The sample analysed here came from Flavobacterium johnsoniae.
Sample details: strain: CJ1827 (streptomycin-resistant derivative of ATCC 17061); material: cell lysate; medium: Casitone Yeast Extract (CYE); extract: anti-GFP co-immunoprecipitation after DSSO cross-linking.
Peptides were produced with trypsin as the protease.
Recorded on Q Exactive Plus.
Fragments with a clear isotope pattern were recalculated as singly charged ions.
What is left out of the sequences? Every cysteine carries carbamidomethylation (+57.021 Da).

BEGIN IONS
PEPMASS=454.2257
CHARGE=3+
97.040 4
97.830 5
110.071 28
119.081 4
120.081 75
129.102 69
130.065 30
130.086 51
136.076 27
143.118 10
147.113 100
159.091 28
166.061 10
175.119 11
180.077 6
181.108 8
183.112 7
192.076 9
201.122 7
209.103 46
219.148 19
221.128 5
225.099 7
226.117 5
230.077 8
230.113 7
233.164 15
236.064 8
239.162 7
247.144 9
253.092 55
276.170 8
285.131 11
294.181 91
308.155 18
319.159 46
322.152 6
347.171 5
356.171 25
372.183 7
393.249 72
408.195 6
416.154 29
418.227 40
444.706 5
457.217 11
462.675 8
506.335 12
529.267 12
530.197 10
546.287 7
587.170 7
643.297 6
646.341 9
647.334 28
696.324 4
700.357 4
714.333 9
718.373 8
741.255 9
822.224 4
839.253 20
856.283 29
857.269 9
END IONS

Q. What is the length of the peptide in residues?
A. 12 residues long.

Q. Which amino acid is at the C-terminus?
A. It is lysine (K).

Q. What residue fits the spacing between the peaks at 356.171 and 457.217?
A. gap=101.046; residue=threonine (T); residue mass=101.048

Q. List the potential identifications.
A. AHFTWATQVGDK
How sure: very high
Runners-up: none in contention

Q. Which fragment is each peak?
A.
y(1) 147.113
F immonium 120.081
y(1)-H2O 129.102
y(1)-NH3 130.086
y(3) 319.159
b(2) 209.103
y(4) 418.227
W immonium 159.091
y(6) 647.334
H immonium 110.071
b(3) 356.171
b(4) 457.217
int(HF) 285.131
b(6) 714.333
a(2) 181.108
y(7) 718.373
y(5) 546.287
int(TQ) 230.113
b(5)++ 322.152
b(7)++ 408.195
b(5) 643.297
b(6)-H2O 696.324
y(7)-H2O 700.357